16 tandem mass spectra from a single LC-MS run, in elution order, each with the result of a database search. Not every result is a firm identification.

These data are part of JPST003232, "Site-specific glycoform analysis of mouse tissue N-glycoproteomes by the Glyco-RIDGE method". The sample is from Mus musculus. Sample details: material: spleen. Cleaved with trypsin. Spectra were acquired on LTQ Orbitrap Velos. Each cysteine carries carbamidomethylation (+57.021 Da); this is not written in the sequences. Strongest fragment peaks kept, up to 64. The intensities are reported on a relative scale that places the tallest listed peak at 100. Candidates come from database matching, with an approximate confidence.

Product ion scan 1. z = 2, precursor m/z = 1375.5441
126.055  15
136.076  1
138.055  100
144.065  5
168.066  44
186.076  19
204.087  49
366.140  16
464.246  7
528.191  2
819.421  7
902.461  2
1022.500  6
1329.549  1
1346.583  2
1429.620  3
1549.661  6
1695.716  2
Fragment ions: none made
Top hit: unassigned

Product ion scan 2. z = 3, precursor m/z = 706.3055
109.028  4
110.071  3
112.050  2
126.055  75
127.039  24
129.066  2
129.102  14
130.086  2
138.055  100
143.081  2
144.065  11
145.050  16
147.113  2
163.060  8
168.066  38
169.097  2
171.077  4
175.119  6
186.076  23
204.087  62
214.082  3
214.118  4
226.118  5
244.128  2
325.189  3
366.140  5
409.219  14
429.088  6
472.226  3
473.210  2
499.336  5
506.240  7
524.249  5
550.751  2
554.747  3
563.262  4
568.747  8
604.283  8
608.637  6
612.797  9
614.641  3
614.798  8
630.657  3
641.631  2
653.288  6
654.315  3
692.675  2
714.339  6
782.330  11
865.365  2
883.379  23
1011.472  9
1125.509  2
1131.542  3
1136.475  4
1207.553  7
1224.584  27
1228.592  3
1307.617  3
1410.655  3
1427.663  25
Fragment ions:
m/z 175.119: y1
m/z 409.219: y3
m/z 524.249: y4
m/z 653.288: y5
m/z 782.330: y6
m/z 883.379: y7
m/z 1011.472: y8
m/z 506.240: y8^2+
m/z 1125.509: y9
m/z 563.262: y9^2+
m/z 214.118: b2
m/z 865.365: y7-H2O
m/z 554.747: y9-NH3^2+
m/z 325.189: b3-NH3
m/z 138.055: ox HexNAc fragment
m/z 144.065: ox HexNAc fragment
m/z 168.066: ox HexNAc-2H2O
m/z 186.076: ox HexNAc-H2O
m/z 204.087: ox HexNAc
m/z 366.140: ox HexHexNAc
m/z 612.797: Y0^2+
m/z 714.339: Y1^2+
m/z 1224.584: Y0
m/z 1427.663: Y1
Top hit: VN(+892.32)KTEEDYAR
Reliability: good, 90%
Modifications: an N-glycan of composition HexNAc2Hex3 on N2
Precursor mass error: -0.4 ppm
Protein: Protein CREG1 (Creg1, O88668)

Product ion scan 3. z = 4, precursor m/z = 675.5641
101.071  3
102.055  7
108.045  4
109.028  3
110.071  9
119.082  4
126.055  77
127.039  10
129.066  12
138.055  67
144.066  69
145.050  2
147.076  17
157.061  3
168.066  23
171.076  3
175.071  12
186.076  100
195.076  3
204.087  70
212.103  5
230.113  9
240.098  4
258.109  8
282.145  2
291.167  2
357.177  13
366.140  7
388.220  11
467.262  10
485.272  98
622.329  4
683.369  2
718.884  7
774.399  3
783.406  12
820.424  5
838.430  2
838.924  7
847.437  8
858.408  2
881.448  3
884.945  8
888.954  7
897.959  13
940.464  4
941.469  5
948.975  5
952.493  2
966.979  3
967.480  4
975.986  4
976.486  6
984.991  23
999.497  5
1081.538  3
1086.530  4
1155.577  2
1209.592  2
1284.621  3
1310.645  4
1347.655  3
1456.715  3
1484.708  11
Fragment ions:
m/z 291.167: y3
m/z 388.220: y4
m/z 485.272: y5
m/z 622.329: y6
m/z 881.448: y9
m/z 683.369: y14^2+
m/z 718.884: y15^2+
m/z 783.406: y16^2+
m/z 847.437: y17^2+
m/z 897.959: y18^2+
m/z 941.469: y19^2+
m/z 175.071: b2
m/z 1347.655: b14
m/z 1484.708: b15
m/z 467.262: y5-H2O
m/z 774.399: y16-H2O^2+
m/z 838.430: y17-H2O^2+
m/z 838.924: y17-NH3^2+
m/z 888.954: y18-H2O^2+
m/z 157.061: b2-H2O
m/z 258.109: b3-H2O
m/z 147.076: a2
m/z 1456.715: a15
m/z 138.055: ox HexNAc fragment
m/z 144.066: ox HexNAc fragment
m/z 168.066: ox HexNAc-2H2O
m/z 186.076: ox HexNAc-H2O
m/z 204.087: ox HexNAc
m/z 366.140: ox HexHexNAc
m/z 984.991: Y0^2+
m/z 1086.530: Y1^2+
m/z 212.103: int(TQ-H2O)
m/z 230.113: int(TQ)
m/z 282.145: int(PPS)
m/z 101.071: Imm-Q
m/z 102.055: Imm-E
m/z 110.071: Imm-H
Top hit: SSTQEATGRAVSTAHPPSGK + O-linked sugar of composition HexNAc2Hex2 (+730.264 Da) (site open)
Reliability: good, 90%

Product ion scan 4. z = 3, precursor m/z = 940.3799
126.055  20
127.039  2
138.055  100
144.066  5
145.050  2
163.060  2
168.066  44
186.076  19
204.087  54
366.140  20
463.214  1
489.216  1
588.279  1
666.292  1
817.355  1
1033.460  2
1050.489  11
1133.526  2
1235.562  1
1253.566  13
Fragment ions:
m/z 463.214: y4
m/z 489.216: b4
m/z 588.279: b5
m/z 817.355: b7
m/z 138.055: ox HexNAc fragment
m/z 144.066: ox HexNAc fragment
m/z 168.066: ox HexNAc-2H2O
m/z 186.076: ox HexNAc-H2O
m/z 204.087: ox HexNAc
m/z 366.140: ox HexHexNAc
m/z 1050.489: Y0
m/z 1253.566: Y1
Top hit: SLQCVNDSK carrying about 1769 Da of N-glycan of unsettled composition
Reliability: good, 90%

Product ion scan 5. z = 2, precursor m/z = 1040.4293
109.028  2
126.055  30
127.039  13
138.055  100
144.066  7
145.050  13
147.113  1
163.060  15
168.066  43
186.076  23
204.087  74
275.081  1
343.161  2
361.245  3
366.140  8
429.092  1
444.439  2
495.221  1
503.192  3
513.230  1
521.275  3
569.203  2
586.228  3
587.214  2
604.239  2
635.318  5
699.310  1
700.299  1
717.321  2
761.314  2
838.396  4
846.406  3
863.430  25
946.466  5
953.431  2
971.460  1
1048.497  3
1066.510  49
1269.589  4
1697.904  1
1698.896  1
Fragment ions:
m/z 147.113: y1
m/z 361.245: y3
m/z 521.275: y4
m/z 635.318: y5
m/z 343.161: b3
m/z 503.192: b4
m/z 604.239: b5
m/z 717.321: b6
m/z 586.228: b5-H2O
m/z 587.214: b5-NH3
m/z 699.310: b6-H2O
m/z 700.299: b6-NH3
m/z 138.055: ox HexNAc fragment
m/z 144.066: ox HexNAc fragment
m/z 168.066: ox HexNAc-2H2O
m/z 186.076: ox HexNAc-H2O
m/z 204.087: ox HexNAc
m/z 366.140: ox HexHexNAc
m/z 863.430: Y0
m/z 1066.510: Y1
m/z 1269.589: Y2
m/z 275.081: int(NC)
Top hit: IDN(+1216.42)CTLK
Reliability: good, 90%
Modifications: an N-glycan of composition HexNAc2Hex5 on N3
Precursor mass error: -0.3 ppm
Protein: B-cell receptor CD22 (Cd22, P35329)

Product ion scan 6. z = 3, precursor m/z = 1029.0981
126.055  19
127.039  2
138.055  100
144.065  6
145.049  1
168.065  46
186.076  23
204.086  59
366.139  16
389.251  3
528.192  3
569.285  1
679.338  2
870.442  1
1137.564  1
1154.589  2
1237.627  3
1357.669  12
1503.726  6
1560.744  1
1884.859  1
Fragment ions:
m/z 389.251: y3
m/z 870.442: y8
m/z 138.055: ox HexNAc fragment
m/z 144.065: ox HexNAc fragment
m/z 168.065: ox HexNAc-2H2O
m/z 186.076: ox HexNAc-H2O
m/z 204.086: ox HexNAc
m/z 366.139: ox HexHexNAc
m/z 528.192: ox Hex2HexNAc
m/z 679.338: Y1^2+
m/z 1154.589: Y0
m/z 1357.669: Y1
m/z 1503.726: Y1+Fuc
m/z 1560.744: Y2
m/z 1884.859: Y4
Top hit: GN(+1930.69)ISAAHDITR
Reliability: good, 90%
Modifications: an N-glycan of composition HexNAc4Hex6Fuc1 on N2
Precursor mass error: -1.2 ppm
Protein: Integrin alpha-L (Itgal, P24063)

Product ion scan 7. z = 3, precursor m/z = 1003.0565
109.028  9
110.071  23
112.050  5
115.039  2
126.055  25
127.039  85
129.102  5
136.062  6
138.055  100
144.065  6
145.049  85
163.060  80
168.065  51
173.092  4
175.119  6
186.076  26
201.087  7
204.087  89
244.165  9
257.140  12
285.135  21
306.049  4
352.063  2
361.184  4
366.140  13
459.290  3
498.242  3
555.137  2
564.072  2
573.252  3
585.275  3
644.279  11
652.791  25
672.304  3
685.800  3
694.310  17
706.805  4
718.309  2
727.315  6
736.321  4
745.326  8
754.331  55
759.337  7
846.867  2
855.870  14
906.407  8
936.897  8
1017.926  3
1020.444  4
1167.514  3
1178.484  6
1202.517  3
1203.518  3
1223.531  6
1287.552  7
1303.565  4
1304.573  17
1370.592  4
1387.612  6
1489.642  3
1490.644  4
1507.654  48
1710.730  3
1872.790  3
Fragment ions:
m/z 175.119: y1
m/z 361.184: y3
m/z 498.242: y4
m/z 585.275: y5
m/z 672.304: y6
m/z 759.337: y7
m/z 906.407: y8
m/z 1020.444: y9
m/z 1167.514: y10
m/z 285.135: b2
m/z 257.140: a2
m/z 138.055: ox HexNAc fragment
m/z 144.065: ox HexNAc fragment
m/z 168.065: ox HexNAc-2H2O
m/z 186.076: ox HexNAc-H2O
m/z 204.087: ox HexNAc
m/z 366.140: ox HexHexNAc
m/z 652.791: Y0^2+
m/z 754.331: Y1^2+
m/z 855.870: Y2^2+
m/z 936.897: Y3^2+
m/z 1017.926: Y4^2+
m/z 1304.573: Y0
m/z 1507.654: Y1
m/z 1710.730: Y2
m/z 1872.790: Y3
m/z 110.071: Imm-H
Top hit: HFN(+1702.58)FSSSHGER
Reliability: good, 90%
Modifications: an N-glycan of composition HexNAc2Hex8 on N3
Precursor mass error: -1.0 ppm
Protein: Integrin alpha-D (Itgad, Q3V0T4)

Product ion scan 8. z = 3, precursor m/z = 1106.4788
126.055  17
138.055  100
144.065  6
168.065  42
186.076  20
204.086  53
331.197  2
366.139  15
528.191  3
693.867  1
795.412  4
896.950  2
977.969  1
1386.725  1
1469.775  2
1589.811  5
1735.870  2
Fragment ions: none made
Top hit: unidentified

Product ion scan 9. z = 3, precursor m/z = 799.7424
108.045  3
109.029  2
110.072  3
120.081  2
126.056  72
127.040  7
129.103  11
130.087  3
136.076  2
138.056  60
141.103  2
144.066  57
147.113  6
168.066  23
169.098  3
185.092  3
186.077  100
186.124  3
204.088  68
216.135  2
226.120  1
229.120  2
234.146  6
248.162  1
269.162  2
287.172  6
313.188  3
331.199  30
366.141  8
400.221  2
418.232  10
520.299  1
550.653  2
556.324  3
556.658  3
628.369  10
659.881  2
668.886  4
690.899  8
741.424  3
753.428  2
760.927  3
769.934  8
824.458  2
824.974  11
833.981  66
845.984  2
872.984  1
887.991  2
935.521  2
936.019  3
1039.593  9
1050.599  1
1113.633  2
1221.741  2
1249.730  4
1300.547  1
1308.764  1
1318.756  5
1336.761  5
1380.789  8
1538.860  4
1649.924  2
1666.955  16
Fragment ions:
m/z 147.113: y1
m/z 234.146: y2
m/z 331.199: y3
m/z 418.232: y4
m/z 628.369: y6
m/z 1113.633: y10
m/z 1380.789: y13
m/z 690.899: y13^2+
m/z 741.424: y14^2+
m/z 1538.860: y15
m/z 769.934: y15^2+
m/z 186.124: b2
m/z 287.172: b3
m/z 1039.593: b10
m/z 520.299: b10^2+
m/z 1249.730: b12
m/z 1336.761: b13
m/z 668.886: b13^2+
m/z 760.927: b15^2+
m/z 129.103: y1-H2O
m/z 130.087: y1-NH3
m/z 216.135: y2-H2O
m/z 313.188: y3-H2O
m/z 400.221: y4-H2O
m/z 169.098: b2-NH3
m/z 269.162: b3-H2O
m/z 1318.756: b13-H2O
m/z 659.881: b13-H2O^2+
m/z 1221.741: a12
m/z 1308.764: a13
m/z 138.056: ox HexNAc fragment
m/z 144.066: ox HexNAc fragment
m/z 168.066: ox HexNAc-2H2O
m/z 186.077: ox HexNAc-H2O
m/z 204.088: ox HexNAc
m/z 366.141: ox HexHexNAc
m/z 556.324: Y0^3+
m/z 833.981: Y0^2+
m/z 935.521: Y1^2+
m/z 1666.955: Y0
m/z 185.092: int(SP)
m/z 556.658: Y0^3+ isotope
m/z 936.019: Y1^2+ isotope
Top hit: KGTPAVSRIEPLSPSK + O-linked sugar of composition HexNAc2Hex2 (+730.264 Da) (site open)
Reliability: good, 90%

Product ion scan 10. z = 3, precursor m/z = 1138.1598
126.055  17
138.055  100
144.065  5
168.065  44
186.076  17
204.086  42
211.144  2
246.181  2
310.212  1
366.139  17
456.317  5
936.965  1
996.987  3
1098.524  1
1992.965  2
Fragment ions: none made
Top hit: none found

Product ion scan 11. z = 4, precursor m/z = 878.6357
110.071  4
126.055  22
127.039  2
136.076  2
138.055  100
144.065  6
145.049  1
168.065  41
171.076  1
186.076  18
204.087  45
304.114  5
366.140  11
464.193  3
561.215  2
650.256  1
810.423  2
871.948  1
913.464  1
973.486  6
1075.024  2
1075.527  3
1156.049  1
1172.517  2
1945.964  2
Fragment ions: none made
Top hit: unidentified

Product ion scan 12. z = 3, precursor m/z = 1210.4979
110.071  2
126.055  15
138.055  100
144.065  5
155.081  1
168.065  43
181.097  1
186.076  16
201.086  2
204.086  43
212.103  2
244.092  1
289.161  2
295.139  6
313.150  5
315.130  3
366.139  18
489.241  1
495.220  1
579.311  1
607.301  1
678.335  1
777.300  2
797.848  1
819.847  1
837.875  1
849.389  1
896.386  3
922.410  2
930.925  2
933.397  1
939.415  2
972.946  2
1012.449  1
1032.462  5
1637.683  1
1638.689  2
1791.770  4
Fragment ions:
m/z 289.161: y2
m/z 489.241: y4
m/z 837.875: y14^2+
m/z 607.301: b5
m/z 678.335: b6
m/z 138.055: ox HexNAc fragment
m/z 144.065: ox HexNAc fragment
m/z 168.065: ox HexNAc-2H2O
m/z 186.076: ox HexNAc-H2O
m/z 204.086: ox HexNAc
m/z 366.139: ox HexHexNAc
m/z 930.925: Y0^2+
m/z 1032.462: Y1^2+
m/z 201.086: int(AE)
m/z 244.092: int(EN)
m/z 315.130: int(AEN)
m/z 110.071: Imm-H
Top hit: VSPWHAGNYSCLAENR with an N-glycan of about 1769 Da, composition not settled
Reliability: good, 90%

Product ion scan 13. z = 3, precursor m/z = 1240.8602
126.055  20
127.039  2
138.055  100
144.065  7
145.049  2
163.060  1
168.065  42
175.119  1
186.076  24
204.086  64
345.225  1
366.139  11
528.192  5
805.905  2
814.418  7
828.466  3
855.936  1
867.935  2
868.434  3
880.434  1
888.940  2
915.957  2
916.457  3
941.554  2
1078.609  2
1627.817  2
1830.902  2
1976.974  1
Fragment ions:
m/z 175.119: y1
m/z 345.225: y3
m/z 828.466: y7
m/z 941.554: y8
m/z 1078.609: y9
m/z 138.055: ox HexNAc fragment
m/z 144.065: ox HexNAc fragment
m/z 168.065: ox HexNAc-2H2O
m/z 186.076: ox HexNAc-H2O
m/z 204.086: ox HexNAc
m/z 366.139: ox HexHexNAc
m/z 528.192: ox Hex2HexNAc
m/z 814.418: Y0^2+
m/z 915.957: Y1^2+
m/z 1627.817: Y0
m/z 1830.902: Y1
m/z 1976.974: Y1+Fuc
m/z 916.457: Y1^2+ isotope
Top hit: N(+2092.75)SSNFHLNQLQGLR
Reliability: good, 90%
Modifications: an N-glycan of composition HexNAc4Hex7Fuc1 on N1
Precursor mass error: -2.4 ppm
Protein: Lactotransferrin (Ltf, P08071)

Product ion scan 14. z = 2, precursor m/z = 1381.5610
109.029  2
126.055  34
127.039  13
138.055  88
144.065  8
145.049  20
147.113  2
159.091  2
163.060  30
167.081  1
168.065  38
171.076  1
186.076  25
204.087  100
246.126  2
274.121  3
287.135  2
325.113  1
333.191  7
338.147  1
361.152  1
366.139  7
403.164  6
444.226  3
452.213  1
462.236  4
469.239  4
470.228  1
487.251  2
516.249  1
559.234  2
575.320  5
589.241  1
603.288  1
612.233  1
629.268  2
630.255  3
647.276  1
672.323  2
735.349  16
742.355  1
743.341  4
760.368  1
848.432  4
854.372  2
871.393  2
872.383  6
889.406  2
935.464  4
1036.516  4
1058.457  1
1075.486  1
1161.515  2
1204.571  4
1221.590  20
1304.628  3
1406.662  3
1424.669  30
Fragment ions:
m/z 147.113: y1
m/z 333.191: y2
m/z 462.236: y3
m/z 575.320: y4
m/z 735.349: y5
m/z 848.432: y6
m/z 935.464: y7
m/z 1036.516: y8
m/z 287.135: b3
m/z 487.251: b5
m/z 647.276: b6
m/z 760.368: b7
m/z 889.406: b8
m/z 1075.486: b9
m/z 444.226: y3-H2O
m/z 469.239: b5-H2O
m/z 470.228: b5-NH3
m/z 629.268: b6-H2O
m/z 630.255: b6-NH3
m/z 742.355: b7-H2O
m/z 743.341: b7-NH3
m/z 871.393: b8-H2O
m/z 872.383: b8-NH3
m/z 1058.457: b9-NH3
m/z 138.055: ox HexNAc fragment
m/z 144.065: ox HexNAc fragment
m/z 168.065: ox HexNAc-2H2O
m/z 186.076: ox HexNAc-H2O
m/z 204.087: ox HexNAc
m/z 366.139: ox HexHexNAc
m/z 1221.590: Y0
m/z 1424.669: Y1
m/z 246.126: int(IC-CO)
m/z 274.121: int(IC)
m/z 361.152: int(SIC)
m/z 403.164: int(CLE)
m/z 516.249: int(ICLE)
m/z 589.241: int(CLEW)
m/z 159.091: Imm-W
Top hit: AN(+1540.53)TSICLEWK
Reliability: good, 90%
Modifications: an N-glycan of composition HexNAc2Hex7 on N2
Precursor mass error: -2.5 ppm

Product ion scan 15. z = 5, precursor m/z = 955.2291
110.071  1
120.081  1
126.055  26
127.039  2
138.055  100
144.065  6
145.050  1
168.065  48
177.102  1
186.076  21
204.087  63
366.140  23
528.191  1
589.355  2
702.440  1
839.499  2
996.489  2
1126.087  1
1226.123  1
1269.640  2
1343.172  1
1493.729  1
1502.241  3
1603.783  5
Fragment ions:
m/z 589.355: y5
m/z 702.440: y6
m/z 839.499: y7
m/z 1126.087: y20^2+
m/z 1226.123: y22^2+
m/z 1269.640: y23^2+
m/z 1343.172: y24^2+
m/z 177.102: a2
m/z 138.055: ox HexNAc fragment
m/z 144.065: ox HexNAc fragment
m/z 168.065: ox HexNAc-2H2O
m/z 186.076: ox HexNAc-H2O
m/z 204.087: ox HexNAc
m/z 366.140: ox HexHexNAc
m/z 528.191: ox Hex2HexNAc
m/z 1502.241: Y0^2+
m/z 1603.783: Y1^2+
m/z 110.071: Imm-H
m/z 120.081: Imm-F
Top hit: GFNFSAETVARPGGEVNMYHHLVETLK with an N-glycan of about 1769 Da, composition not settled
Reliability: good, 90%

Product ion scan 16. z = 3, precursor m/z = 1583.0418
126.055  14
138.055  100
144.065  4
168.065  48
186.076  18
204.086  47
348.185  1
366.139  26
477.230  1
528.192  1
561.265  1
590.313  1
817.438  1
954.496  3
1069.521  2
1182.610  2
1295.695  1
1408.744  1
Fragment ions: none made
Top hit: none found